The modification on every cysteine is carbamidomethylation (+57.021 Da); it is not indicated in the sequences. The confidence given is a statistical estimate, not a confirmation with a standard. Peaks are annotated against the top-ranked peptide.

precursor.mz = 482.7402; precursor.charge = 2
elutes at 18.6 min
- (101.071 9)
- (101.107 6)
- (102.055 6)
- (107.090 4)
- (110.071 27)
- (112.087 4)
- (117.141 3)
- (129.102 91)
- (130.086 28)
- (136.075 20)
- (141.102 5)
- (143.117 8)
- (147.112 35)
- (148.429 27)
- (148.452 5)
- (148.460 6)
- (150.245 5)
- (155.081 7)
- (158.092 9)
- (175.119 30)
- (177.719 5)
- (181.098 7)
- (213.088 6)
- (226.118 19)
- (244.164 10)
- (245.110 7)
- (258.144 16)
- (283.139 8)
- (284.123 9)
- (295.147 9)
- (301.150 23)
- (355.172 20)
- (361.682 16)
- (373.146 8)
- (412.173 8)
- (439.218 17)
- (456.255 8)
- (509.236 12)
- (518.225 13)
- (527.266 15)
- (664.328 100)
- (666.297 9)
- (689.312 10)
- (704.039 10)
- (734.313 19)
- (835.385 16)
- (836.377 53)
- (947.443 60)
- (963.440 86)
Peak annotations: imm. Q = 101.071, a1+ = 101.107, imm. E = 102.055, y1-H2O+ = 129.102, y1-NH3+ = 130.086, imm. Y = 136.075, y1+ = 147.112, y2-H2O+ = 258.144, b3-H2O+ = 283.139, b3-NH3+ = 284.123, b3+ = 301.150, y3+ = 439.218, b5-NH3+ = 509.236, internal PQYE = 518.225, y5+ = 664.328, y7+ = 836.377
Leading candidate: KGDPQYEK (confidence 98%)
Chemical formula: C42H65N11O15
Calculated monoisotopic mass: 963.4662 Da
Precursor mass error: -0.3 ppm
Backbone bonds with an ion: 4 of 7
Measured neutral mass: 963.466 Da

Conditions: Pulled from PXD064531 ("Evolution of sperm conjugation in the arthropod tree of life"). The proteins underwent trypsin digestion. MS/MS acquired on Orbitrap Fusion Lumos.